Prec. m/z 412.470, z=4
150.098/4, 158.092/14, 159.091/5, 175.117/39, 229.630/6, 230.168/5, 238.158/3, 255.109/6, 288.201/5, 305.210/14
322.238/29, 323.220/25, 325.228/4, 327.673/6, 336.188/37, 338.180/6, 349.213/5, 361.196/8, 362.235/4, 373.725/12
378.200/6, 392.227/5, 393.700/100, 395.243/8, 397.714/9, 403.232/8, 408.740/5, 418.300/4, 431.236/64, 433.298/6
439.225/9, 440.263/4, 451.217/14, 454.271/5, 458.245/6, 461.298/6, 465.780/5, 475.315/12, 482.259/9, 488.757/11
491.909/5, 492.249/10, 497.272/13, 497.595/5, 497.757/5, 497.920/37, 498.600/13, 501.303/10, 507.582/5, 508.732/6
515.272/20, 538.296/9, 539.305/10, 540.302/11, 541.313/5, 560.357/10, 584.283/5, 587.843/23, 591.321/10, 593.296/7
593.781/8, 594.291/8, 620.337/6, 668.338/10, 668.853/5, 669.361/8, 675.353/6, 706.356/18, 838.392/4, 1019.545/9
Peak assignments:
158.092,y1-NH3
159.091,W immonium
175.117,y1
229.630,y3++
305.210,tag ion
327.673,y5-NH3++
336.188,y5++
361.196,y2
373.725,b4++
378.200,b7+++
393.700,y6++
431.236,b5++
451.217,y7++
458.245,y3
488.757,b6++
501.303,b2-NH3
508.732,y8++
515.272,y4
593.781,y10++
Assignment: [+304.2071]-RGLDDDRGPWR
Confidence: 0.99
Also possible: none close
Modified residues: a TMTpro tag on the N-terminus | Monoisotopic mass: 1645.8609 Da | Share of listed intensity explained: 46% | Bonds covered: 9 of 10 | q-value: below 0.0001 | Measured neutral mass: 1645.851 Da | Residues the ladder does not order: G2-L3

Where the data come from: The study covers Homo sapiens and Bos taurus. Experimental condition: strain: Expi293; material: cell line tryptic peptides; treatment: Tris quench. Peptides were produced with trypsin as the protease. Precursors were fragmented using HCD; instrument: Orbitrap Ascend.